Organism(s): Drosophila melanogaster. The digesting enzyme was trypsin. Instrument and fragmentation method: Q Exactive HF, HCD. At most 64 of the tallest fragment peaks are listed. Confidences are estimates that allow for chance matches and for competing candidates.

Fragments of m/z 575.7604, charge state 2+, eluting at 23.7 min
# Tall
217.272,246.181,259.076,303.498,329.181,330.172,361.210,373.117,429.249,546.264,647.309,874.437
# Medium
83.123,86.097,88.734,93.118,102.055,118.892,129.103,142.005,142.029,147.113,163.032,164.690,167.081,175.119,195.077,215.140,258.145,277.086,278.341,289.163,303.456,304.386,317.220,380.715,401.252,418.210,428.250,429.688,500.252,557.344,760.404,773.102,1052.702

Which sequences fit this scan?
EM[Oxidation]NLTQENR (confidence 99%)

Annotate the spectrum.
175.12 y1
289.16 y2
418.21 y3
546.26 y4
647.31 y5
760.40 y6
874.44 y7
277.09 b2
259.08 b2-18
373.12 b3-18
102.06 a1
329.18 internal-NLT
86.10 imm(L/I)

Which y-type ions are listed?
y1, y2, y3, y4, y5, y6 and y7.